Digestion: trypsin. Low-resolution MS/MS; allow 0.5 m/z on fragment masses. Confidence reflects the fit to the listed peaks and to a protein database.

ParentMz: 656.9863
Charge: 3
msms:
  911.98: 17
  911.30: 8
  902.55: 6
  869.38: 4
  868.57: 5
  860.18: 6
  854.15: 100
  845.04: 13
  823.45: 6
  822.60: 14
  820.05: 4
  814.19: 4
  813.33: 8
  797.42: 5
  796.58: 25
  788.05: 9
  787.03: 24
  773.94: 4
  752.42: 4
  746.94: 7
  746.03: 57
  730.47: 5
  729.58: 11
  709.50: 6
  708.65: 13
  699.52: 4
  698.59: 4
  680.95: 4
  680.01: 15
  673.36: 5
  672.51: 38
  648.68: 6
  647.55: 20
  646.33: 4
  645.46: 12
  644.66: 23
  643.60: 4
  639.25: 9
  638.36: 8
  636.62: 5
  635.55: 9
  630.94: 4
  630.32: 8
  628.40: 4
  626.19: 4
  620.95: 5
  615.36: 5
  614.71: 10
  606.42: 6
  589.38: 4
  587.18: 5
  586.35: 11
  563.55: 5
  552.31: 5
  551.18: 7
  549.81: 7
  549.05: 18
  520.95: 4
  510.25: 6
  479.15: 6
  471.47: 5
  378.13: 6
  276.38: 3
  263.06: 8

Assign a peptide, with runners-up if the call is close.
FDDTFDMGVILREPTGR (99%)

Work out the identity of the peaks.
y8^2 471.47 | y9^2 520.95 | y11^2 614.71 | y12^2 672.51 | y13^2 746.03 | y14^2 796.58 | y15^2 854.15 | b2 263.06 | b3 378.13 | b4 479.15 | b5 626.19 | y15-H2O^2 845.04

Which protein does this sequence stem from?
GPR158/179 extracellular domain-containing protein (CGI_10023194, K1QCR0), residues 175 to 191; number of other genes with the same peptide: 1.

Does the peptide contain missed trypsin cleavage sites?
Yes; the enzyme missed 1, after R12.

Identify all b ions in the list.
b2, b3, b4 and b5.